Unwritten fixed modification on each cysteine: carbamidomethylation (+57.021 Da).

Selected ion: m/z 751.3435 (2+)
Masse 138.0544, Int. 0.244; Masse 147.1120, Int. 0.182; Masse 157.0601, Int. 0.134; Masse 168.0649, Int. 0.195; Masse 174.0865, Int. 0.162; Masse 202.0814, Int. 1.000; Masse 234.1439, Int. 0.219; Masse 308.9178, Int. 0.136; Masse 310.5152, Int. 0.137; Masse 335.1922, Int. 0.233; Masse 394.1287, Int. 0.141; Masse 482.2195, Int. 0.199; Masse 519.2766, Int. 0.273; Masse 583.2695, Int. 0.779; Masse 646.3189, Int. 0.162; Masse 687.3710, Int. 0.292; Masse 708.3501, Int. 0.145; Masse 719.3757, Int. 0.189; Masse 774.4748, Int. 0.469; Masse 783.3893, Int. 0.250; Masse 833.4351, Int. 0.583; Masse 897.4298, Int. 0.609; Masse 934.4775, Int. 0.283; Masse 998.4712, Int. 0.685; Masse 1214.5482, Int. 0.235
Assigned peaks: 147.1120 (y1 +K), 234.1439 (y2 +S), 335.1922 (y3 +T), 482.2195 (y4 +M[Oxidation]), 583.2695 (y5 +T), 783.3893 (y7 +SI), 897.4298 (y8 +N), 998.4712 (y9 +T), 202.0814 (b2 +NS), 519.2766 (y5-CH4SO), 833.4351 (y8-CH4SO), 934.4775 (y9-CH4SO), 174.0865 (a2)
Proposed sequence: NSSSQTNSITM[Oxidation]TSK
Conf.: almost certain
Precursor mass error: -0.1 ppm
Matched intensity: 69%
Cleavages seen: 9 of 13
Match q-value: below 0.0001
Order not shown by the fragments: N1-S2, S3-Q5, S8-I9

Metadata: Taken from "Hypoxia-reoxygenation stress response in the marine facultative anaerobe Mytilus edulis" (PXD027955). Sample species: Mytilus edulis. Conditions of this sample: material: digestive gland mitochondria; extract: phosphoprotein enrichment; treatment: normoxic control. Proteolysis was carried out with trypsin. The peptides were measured on Q Exactive.